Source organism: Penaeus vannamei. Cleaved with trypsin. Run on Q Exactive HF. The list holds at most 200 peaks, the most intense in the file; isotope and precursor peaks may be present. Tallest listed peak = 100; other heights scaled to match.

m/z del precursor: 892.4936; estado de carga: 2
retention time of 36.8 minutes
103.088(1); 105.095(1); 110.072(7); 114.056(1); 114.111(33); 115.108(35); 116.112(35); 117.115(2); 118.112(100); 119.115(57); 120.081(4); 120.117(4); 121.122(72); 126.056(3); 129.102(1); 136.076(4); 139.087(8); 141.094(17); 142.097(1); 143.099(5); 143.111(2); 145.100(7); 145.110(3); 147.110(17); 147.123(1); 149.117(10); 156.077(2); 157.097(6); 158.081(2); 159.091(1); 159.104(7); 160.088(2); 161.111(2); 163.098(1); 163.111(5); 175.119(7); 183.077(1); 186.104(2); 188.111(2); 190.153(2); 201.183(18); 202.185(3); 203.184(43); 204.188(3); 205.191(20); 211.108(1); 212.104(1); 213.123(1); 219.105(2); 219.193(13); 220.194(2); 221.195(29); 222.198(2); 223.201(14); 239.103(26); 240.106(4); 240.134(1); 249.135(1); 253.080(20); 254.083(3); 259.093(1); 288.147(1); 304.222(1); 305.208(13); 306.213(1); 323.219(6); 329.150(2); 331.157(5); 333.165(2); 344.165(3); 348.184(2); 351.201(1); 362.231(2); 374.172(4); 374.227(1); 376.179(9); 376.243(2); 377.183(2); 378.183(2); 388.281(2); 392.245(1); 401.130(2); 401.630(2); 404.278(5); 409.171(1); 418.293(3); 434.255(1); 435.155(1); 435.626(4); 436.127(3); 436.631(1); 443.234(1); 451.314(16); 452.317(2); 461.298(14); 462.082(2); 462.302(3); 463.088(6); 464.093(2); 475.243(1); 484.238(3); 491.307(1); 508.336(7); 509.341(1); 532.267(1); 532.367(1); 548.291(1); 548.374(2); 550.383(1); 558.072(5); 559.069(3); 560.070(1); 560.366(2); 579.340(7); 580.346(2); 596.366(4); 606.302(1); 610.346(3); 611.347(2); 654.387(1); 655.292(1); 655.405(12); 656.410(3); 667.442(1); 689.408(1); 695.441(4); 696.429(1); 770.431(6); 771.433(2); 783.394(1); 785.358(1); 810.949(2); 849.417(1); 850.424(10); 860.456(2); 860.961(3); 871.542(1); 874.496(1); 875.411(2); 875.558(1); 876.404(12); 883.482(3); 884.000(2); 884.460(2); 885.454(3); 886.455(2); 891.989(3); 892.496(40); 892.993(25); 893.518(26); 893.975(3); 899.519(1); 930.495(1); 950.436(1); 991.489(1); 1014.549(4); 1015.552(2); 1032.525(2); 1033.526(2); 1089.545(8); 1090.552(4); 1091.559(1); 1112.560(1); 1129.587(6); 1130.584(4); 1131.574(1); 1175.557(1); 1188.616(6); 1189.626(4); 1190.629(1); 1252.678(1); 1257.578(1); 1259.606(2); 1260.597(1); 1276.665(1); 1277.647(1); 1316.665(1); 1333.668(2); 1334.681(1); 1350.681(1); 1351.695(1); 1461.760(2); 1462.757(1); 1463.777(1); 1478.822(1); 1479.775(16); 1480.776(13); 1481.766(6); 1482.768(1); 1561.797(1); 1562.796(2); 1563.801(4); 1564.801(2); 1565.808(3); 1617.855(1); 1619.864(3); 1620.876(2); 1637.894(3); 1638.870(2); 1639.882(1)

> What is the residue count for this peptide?
10 amino acid residues.

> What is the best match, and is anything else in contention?
YK[iTRAQ8plex]VGFDDFGK[iTRAQ8plex]
Probability: 99%

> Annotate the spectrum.
reporter ion 118.112, reporter ion 121.122, reporter ion 119.115, prec^2 892.496, reporter ion 115.108, reporter ion 116.112, reporter ion 114.111, prec^2 isotope 892.993, y1 451.314, whole tag 305.208, y3 655.405, y7 1089.545, y2 508.336, b2-17 579.340, y8 1188.616, y4 770.431, b7 1129.587, Imm-Y 136.076, y7 isotope 1090.552, b6 1014.549, b7 isotope 1130.584, b3 695.441, y8 isotope 1189.626, b2 596.366, reporter ion 120.117, y3 isotope 656.410, y5 885.454, prec-18^2 883.482, y4 isotope 771.433, reporter ion 117.115, y6 1032.525, y5 isotope 886.455, b8-17 1259.606, y1 isotope 452.317, b2-17 isotope 580.346, b6 isotope 1015.552, y9^2 810.949, y6 isotope 1033.526, b9 1333.668, y7 2nd isotope 1091.559, y8 2nd isotope 1190.629, y5^2 443.234, b5 899.519, a3 667.442, b9 isotope 1334.681, whole tag isotope 306.213, y2 isotope 509.341, b7-17 1112.560, y2-17 491.307